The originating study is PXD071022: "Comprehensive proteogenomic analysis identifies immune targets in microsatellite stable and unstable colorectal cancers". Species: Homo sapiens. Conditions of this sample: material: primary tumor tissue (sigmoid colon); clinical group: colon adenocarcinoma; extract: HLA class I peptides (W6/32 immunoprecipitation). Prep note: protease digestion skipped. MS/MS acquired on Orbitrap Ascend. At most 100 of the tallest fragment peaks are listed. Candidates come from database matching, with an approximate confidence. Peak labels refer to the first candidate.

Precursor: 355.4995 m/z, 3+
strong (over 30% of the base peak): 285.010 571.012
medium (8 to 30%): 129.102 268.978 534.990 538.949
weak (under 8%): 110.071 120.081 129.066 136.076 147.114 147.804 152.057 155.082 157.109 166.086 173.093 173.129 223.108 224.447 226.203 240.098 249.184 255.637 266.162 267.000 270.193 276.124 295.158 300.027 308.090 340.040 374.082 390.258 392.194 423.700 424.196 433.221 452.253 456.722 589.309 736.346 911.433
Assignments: {"120.081": "immonium F", "173.093": "a2", "110.071": "immonium H", "166.086": "y1", "452.253": "y4", "424.196": "y7-NH3(2+)", "295.158": "y5(2+)", "223.108": "y2", "423.700": "y7-H2O(2+)", "736.346": "y6", "589.309": "y5"}
Interpretation: AEQM[Oxidation]HKTGF
Match probability: 90%
Could also be: none
Modified residues: oxidation on M4; Formula: C45H69N13O15S; Explained intensity: 11%; Protein: Mediator of RNA polymerase II transcription subunit 24 (MED24, O75448); Protein's organism: Homo sapiens; Observed mass: 1063.477 Da